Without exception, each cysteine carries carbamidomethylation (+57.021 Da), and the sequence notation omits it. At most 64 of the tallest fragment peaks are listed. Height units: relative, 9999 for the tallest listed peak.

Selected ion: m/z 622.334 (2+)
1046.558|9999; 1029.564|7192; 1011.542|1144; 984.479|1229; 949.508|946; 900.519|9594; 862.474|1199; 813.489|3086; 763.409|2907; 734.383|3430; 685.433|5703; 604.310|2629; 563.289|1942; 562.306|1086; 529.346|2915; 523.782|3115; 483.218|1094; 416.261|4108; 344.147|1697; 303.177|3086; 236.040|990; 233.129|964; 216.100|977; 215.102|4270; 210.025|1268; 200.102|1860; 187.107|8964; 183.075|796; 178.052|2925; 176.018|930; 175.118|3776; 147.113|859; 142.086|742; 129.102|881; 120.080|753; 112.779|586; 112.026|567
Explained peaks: y1+ (175.118), y2+ (303.177), y3+ (416.261), y4+ (529.346), y5+ (685.433), y6+ (813.489), y7+ (900.519), y8+ (1029.564), b2+ (215.102), b3+ (344.147), a2+ (187.107)
What it could be:
* DVESQK[Formyl]ILQR	strong
Molecular formula: C52H90N16O19
Theoretical neutral mass: 1242.6568 Da
Protein: Protein LSM12 (LSM12, Q3MHD2)
Location: 172-181
Measured neutral mass: 1242.653 Da

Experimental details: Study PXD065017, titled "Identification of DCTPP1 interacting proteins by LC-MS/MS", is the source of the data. Source organism: Homo sapiens. Sample conditions: strain: HTR-8/SVneo; material: cell lysate; treatment: anti-HA immunoprecipitation; extract: anti-HA immunoprecipitate, in-gel tryptic digest. Digested with trypsin. The spectra were recorded on Orbitrap Eclipse. Fragments with a clear isotope pattern were recalculated as singly charged ions.